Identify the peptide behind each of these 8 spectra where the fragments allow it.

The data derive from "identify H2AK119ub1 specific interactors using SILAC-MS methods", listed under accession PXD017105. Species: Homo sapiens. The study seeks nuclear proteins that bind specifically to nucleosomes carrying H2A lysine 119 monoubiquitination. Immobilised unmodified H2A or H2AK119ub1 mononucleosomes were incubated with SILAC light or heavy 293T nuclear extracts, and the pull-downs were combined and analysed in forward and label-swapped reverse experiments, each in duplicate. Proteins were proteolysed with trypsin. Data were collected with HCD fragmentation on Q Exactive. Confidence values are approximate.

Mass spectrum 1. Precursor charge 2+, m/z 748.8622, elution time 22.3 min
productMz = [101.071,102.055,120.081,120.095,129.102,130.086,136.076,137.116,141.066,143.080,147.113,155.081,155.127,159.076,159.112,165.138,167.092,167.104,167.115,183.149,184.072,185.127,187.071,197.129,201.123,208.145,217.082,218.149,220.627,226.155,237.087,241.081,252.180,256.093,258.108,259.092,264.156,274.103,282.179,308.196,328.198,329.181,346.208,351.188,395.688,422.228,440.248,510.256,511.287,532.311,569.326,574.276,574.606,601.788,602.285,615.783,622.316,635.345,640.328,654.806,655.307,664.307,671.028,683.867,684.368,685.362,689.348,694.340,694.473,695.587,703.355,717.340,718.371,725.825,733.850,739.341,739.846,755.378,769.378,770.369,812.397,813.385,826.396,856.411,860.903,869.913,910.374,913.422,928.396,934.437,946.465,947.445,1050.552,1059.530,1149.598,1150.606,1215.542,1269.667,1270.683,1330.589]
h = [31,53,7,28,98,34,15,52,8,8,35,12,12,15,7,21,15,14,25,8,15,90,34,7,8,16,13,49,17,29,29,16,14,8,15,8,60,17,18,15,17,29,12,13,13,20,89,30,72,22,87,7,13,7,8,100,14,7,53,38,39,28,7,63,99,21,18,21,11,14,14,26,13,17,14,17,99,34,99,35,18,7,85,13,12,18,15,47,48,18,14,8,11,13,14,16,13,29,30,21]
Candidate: R[Label:13C(6)15N(4)]PC[Carbamidomethyl]GGFQDSLSPR[Label:13C(6)15N(4)], probability 70%; alternatively another sequence or form, probability 30%
Matched peaks:
y1 +R[Label:13C(6)15N(4)] 185.127
y2 +P 282.179
y5 +SLS 569.326
b8 928.396
b11 +SLS 1215.542
y1-H2O 167.115
immonium Q 101.071
immonium F 120.081

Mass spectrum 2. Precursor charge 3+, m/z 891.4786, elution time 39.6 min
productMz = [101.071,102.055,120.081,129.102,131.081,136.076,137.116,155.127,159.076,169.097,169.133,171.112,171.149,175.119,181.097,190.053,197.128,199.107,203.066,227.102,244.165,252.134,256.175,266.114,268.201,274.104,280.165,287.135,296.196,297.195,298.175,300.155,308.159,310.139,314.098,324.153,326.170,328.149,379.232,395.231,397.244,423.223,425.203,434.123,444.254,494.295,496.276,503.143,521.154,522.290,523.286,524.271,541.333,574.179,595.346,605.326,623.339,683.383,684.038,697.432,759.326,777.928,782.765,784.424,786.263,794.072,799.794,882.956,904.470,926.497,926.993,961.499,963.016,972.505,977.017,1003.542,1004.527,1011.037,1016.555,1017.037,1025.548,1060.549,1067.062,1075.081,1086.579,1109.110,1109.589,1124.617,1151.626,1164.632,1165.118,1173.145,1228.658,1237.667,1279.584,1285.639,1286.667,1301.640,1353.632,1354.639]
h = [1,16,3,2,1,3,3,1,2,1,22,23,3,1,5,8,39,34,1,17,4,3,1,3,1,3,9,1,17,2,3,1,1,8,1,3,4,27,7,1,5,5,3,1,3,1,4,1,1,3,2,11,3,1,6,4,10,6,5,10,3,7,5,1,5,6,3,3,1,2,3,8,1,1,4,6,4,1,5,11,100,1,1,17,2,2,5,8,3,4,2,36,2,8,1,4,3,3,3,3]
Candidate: TPEPVVPTAPELRPSTSTDRPVTPK, probability 99%
Theoretical neutral mass: 2671.4181 Da; Precursor mass error: -1.5 ppm; Share of listed intensity explained: 75%; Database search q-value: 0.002; Taxon: Homo sapiens
Matched peaks:
y2 +PK 244.165
y5 +PVT 541.333
y6 +R 697.432
y14 2+ 777.928
y17 2+ +APE 926.497
y18 2+ +T 977.017
y19 2+ +P 1025.548
y20 2+ +V 1075.081
y21 2+ +V 1124.617
y22 2+ +P 1173.145
y23 2+ +E 1237.667
b2 +TP 199.107
b3 +E 328.149
b4 +P 425.203
b5 +V 524.271
b6 +V 623.339
y1-H2O 129.102
y19-NH3 2+ 1017.037
y23-H2O 2+ 1228.658
b2-H2O 181.097
b3-H2O 310.139
b6-H2O 605.326
a2 171.112
a3 300.155
a5 496.276
a6 595.346
AP internal 169.097
PV-CO internal 169.133
PV internal 197.128
PE internal 227.102
VPT-H2O internal 280.165
PVV internal 296.196
VPT internal 298.175
EPV-H2O internal 308.159
PEP internal 324.153
EPV internal 326.170
PVTP internal 395.231
VVPT internal 397.244
PEPV internal 423.223
PVVPT internal 494.295
PEPVV internal 522.290
immonium E 102.055
y17 2+ isotope 926.993

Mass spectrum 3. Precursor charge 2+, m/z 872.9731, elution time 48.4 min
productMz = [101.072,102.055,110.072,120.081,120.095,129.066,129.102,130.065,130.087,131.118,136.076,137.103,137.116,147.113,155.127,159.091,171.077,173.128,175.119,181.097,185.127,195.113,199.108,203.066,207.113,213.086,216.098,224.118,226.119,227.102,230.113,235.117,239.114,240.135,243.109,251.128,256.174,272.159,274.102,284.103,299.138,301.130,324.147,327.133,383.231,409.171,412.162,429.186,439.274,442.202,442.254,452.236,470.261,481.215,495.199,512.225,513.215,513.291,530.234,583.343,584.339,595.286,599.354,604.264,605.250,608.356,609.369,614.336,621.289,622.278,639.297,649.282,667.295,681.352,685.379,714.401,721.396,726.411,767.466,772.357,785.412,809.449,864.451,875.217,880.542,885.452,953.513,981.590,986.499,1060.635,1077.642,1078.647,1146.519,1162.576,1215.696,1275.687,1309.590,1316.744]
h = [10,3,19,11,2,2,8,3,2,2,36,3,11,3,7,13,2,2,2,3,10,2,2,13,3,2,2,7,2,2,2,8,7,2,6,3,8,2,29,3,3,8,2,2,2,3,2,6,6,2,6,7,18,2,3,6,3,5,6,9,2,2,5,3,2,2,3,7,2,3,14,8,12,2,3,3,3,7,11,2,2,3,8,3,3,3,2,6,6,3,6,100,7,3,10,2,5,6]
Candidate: WNQTHPTIAILPTSR[Label:13C(6)15N(4)], probability 99%
Theoretical neutral mass: 1743.9296 Da; Precursor mass error: +1.2 ppm; Share of listed intensity explained: 54%; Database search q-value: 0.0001; Taxon: Homo sapiens
Matched peaks:
y1 +R[Label:13C(6)15N(4)] 185.127
y2 +S 272.159
y4 +PT 470.261
y5 +L 583.343
y7 +AI 767.466
y8 +I 880.542
y9 +T 981.590
y10 +P 1078.647
y11 +H 1215.696
y11 2+ 608.356
y12 +T 1316.744
b2 +WN 301.130
b3 +Q 429.186
b4 +T 530.234
b5 +H 667.295
b11 1275.687
y10-H2O 1060.635
y11-H2O 2+ 599.354
y13-NH3 2+ 714.401
b2-NH3 284.103
b3-NH3 412.162
b4-H2O 512.225
b4-NH3 513.215
b5-H2O 649.282
a5 639.297
p-NH3 2+ 864.451
PT-H2O internal 181.097
PT internal 199.108
QT internal 230.113
HP internal 235.117
TH internal 239.114
NQ internal 243.109
PTIA internal 383.231
NQTH internal 481.215
immonium Q 101.072
immonium H 110.072
immonium W 159.091

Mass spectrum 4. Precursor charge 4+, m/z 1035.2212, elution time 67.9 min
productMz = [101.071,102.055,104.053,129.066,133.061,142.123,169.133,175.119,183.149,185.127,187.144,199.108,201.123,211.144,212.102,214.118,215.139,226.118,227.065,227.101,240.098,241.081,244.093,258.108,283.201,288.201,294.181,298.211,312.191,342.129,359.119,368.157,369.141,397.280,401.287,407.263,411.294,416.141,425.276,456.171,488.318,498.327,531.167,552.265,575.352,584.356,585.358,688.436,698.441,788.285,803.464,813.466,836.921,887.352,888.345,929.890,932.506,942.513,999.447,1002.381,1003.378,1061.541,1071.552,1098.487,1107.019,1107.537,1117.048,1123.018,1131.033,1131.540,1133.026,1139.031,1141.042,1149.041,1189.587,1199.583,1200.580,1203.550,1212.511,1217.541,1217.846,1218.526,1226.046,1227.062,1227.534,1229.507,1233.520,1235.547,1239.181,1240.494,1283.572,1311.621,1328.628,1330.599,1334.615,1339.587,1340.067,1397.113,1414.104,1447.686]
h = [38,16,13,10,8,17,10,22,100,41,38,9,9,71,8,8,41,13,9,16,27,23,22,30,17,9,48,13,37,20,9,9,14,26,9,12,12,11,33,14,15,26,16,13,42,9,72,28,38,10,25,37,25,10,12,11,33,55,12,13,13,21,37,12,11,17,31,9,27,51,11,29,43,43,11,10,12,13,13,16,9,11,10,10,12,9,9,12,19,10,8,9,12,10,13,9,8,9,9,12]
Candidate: LTPLPEDNSM[Oxidation]NVDQDGDPSDR[Label:13C(6)15N(4)]MEVQEQEEDISSLIR[Label:13C(6)15N(4)], probability 50%; alternatively LTPLPEDNSMNVDQDGDPSDR[Label:13C(6)15N(4)]M[Oxidation]EVQEQEEDISSLIR[Label:13C(6)15N(4)], probability 40%; alternatively another sequence or form, probability 10%
The site of the modification is ambiguous.
Taxon: Homo sapiens
Matched peaks, taking the likeliest candidate:
y1 +R[Label:13C(6)15N(4)] 185.127
y2 +I 298.211
y3 +L 411.294
y4 +S 498.327
y5 +S 585.358
y6 +I 698.441
y7 +D 813.466
y8 +E 942.513
y9 +E 1071.552
y19 2+ 1141.042
y21 2+ +GD 1227.062
b2 +LT 215.139
b3 +P 312.191
b4 +L 425.276
b22 2+ 1227.534
y11-NH3 1311.621
b3-H2O 294.181
b4-H2O 407.263
b22-H2O 2+ 1218.526
a2 187.144
a4 397.280
PED internal 342.129
EDN internal 359.119
DQDG internal 416.141
PEDN internal 456.171
PLPED internal 552.265
immonium Q 101.071
immonium E 102.055
immonium M 104.053

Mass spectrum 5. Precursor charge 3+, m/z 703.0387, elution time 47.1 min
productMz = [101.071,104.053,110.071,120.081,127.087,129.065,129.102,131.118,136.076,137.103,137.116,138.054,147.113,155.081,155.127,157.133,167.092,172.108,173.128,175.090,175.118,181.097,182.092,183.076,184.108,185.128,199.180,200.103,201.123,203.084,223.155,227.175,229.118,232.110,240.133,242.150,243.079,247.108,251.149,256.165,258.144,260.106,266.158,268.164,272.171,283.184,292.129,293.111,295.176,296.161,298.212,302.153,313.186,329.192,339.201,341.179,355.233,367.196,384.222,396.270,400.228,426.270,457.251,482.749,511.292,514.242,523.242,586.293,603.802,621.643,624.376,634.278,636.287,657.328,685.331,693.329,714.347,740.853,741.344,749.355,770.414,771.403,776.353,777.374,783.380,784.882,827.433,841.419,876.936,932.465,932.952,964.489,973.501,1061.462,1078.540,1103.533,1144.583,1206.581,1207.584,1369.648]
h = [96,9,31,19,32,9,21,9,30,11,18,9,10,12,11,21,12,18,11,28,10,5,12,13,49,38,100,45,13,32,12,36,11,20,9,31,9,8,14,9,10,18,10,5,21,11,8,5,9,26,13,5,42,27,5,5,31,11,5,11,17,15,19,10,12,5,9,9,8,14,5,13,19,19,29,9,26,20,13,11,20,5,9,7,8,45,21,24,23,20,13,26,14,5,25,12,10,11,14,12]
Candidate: LLQALAQYQNHLQE[Carbamidomethyl]QPR, probability 65%; alternatively another sequence or form, probability 35%
Matched peaks:
y1 +R 175.118
y2 +P 272.171
y3 +Q 400.228
y4 +E[Carbamidomethyl] 586.293
y5 +Q 714.347
y6 +L 827.433
y7 +H 964.489
y7 2+ 482.749
y8 +N 1078.540
y9 +Q 1206.581
y9 2+ 603.802
y10 +Y 1369.648
y10 2+ 685.331
y11 2+ +Q 749.355
y12 2+ +A 784.882
y13 2+ +L 841.419
y14 2+ +A 876.936
b2 +LL 227.175
b3 +Q 355.233
b4 +A 426.270
y11-NH3 2+ 740.853
y12-NH3 2+ 776.353
y15-NH3 2+ 932.465
a2 199.180
ALA internal 256.165
LQA internal 313.186
QALA internal 384.222
immonium Q 101.071
immonium H 110.071
immonium Y 136.076
y9 isotope 1207.584

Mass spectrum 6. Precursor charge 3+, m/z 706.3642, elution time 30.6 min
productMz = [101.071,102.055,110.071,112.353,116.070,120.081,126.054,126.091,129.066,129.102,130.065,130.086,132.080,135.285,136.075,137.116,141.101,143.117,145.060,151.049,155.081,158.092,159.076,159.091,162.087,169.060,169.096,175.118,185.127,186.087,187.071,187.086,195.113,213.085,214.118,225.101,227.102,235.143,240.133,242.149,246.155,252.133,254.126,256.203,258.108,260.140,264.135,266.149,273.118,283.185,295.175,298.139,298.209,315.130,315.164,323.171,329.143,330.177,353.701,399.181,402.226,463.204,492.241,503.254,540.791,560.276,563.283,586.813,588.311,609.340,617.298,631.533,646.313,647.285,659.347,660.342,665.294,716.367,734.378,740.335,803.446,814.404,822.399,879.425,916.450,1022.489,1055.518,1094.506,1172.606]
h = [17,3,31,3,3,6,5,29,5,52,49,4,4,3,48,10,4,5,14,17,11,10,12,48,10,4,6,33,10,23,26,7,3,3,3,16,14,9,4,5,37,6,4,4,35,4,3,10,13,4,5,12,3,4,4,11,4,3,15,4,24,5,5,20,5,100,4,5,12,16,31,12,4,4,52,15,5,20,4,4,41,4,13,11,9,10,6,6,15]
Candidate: GEAAPGPAPPAPEATPPPASAAGK[Label:13C(6)15N(2)], probability 80%; alternatively another sequence or form, probability 20%
Matched peaks:
y3 +AGK[Label:13C(6)15N(2)] 283.185
y7 609.340
y8 2+ +P 353.701
y9 +P 803.446
y9 2+ 402.226
b2 +GE 187.071
b3 +A 258.108
b4 +A 329.143
b11 916.450
y1-H2O 137.116
b2-H2O 169.060
a2 159.076
immonium E 102.055

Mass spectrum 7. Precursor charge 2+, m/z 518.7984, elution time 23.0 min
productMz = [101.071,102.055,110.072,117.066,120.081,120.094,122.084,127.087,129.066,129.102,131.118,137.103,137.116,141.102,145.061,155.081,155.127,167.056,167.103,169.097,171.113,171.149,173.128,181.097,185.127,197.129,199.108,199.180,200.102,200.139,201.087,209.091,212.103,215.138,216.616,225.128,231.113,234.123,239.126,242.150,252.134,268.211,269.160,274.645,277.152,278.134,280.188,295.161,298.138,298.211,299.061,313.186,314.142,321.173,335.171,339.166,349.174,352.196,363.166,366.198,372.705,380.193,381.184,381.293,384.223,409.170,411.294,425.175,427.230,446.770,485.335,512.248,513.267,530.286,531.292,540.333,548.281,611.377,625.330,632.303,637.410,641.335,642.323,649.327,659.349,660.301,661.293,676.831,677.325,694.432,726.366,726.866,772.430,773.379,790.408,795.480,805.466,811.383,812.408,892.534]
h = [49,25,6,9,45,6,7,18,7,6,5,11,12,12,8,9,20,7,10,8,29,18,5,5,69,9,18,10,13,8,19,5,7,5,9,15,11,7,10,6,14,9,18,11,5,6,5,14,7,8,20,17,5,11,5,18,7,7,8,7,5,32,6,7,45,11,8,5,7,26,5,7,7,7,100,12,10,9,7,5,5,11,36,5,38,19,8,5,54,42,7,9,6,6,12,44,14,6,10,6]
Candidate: GSPTGGAQLLK[Label:13C(6)15N(2)], probability 85%; alternatively another sequence or form, probability 15%
Theoretical neutral mass: 1035.5804 Da; Precursor mass error: +1.8 ppm; Share of listed intensity explained: 17%; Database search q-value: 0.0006; Taxon: Homo sapiens
Matched peaks:
y1 +K[Label:13C(6)15N(2)] 155.127
y2 +L 268.211
y3 +L 381.293
y6 +GAQ 637.410
y7 +G 694.432
y8 +T 795.480
y9 +P 892.534
y9 2+ 446.770
b2 +GS 145.061
y1-H2O 137.116
a2 117.066
immonium Q 101.071

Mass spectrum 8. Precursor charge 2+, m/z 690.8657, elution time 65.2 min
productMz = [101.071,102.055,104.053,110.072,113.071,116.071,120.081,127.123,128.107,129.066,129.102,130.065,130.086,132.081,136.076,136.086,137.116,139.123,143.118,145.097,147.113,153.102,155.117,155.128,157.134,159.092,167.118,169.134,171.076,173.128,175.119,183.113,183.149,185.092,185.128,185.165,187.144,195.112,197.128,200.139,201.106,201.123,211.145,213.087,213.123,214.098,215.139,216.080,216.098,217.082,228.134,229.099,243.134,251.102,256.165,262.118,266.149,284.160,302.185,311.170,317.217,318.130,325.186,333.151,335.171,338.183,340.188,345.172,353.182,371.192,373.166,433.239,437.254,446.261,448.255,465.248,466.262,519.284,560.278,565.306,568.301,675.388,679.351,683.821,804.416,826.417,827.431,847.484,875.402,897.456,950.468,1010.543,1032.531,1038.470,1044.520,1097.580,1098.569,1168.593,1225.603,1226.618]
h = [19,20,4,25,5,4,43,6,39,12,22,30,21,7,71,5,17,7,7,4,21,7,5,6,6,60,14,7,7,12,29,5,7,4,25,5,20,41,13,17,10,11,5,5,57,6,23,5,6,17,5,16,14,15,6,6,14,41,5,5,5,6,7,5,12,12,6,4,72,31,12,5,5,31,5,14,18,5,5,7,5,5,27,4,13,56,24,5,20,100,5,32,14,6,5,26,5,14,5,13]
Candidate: [Acetyl]-LGASLAFNNIYR, probability 85%; alternatively another sequence or form, probability 15%
Theoretical neutral mass: 1379.7197 Da; Precursor mass error: -2.1 ppm; Share of listed intensity explained: 52%; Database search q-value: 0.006; Taxon: Homo sapiens
Matched peaks:
y1 +R 175.119
y2 +Y 338.183
y4 +NI 565.306
y5 +N 679.351
y6 +F 826.417
y7 +A 897.456
y8 +L 1010.543
y9 +S 1097.580
b2 +[Acetyl]-LG 213.123
b3 +A 284.160
b4 +S 371.192
b2-H2O 195.112
b3-H2O 266.149
b4-H2O 353.182
b5-H2O 466.262
a1 128.107
a2 185.128
a3 256.165
GA-CO internal 101.071
GA internal 129.066
SL-CO internal 173.128
SL-H2O internal 183.113
NI-CO internal 200.139
SL internal 201.123
GAS internal 216.098
NI internal 228.134
FN internal 262.118
immonium F 120.081
immonium Y 136.076